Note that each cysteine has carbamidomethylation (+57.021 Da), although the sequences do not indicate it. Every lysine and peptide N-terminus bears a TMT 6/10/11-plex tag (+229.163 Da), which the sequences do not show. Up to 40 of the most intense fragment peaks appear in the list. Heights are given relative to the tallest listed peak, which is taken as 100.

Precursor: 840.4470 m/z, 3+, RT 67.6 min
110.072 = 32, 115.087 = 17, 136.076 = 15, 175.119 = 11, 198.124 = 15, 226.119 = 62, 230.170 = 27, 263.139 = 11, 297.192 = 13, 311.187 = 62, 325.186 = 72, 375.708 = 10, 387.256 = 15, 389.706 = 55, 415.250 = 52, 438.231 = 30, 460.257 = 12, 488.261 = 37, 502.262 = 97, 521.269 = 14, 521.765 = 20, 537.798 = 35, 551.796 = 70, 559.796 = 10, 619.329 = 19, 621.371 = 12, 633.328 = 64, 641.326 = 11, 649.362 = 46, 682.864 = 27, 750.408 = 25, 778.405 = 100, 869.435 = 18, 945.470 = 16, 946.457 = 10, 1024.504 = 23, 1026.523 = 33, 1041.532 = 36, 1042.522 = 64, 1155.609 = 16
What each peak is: {"immonium H": 110.072, "immonium Y": 136.076, "y1": 175.119, "internal-QP-28": 198.124, "internal-QP": 226.119, "cleaved tag": 230.170, "internal-VY": 263.139, "b4^2": 325.186, "a2": 387.256, "b5^2": 389.706, "b2": 415.250, "b6^2": 438.231, "b7^2": 502.262, "y9^2": 521.765, "b8^2": 551.796, "y11-17^2": 619.329, "a4": 621.371, "y5": 633.328, "b4": 649.362, "b10^2": 682.864, "a5": 750.408, "b5": 778.405, "y8": 945.470, "y9-18": 1024.504, "y9": 1042.522, "y10": 1155.609}
Hits: {"GQPHEPQVYVLPP(ox)AQEELSR": "45%"}
Precursor neutral mass: 2518.319 Da

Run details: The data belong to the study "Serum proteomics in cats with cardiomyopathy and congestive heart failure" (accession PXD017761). organism=Felis catus. Sample details: material: serum. Enzymatic digestion was performed using trypsin. MS used: Q Exactive.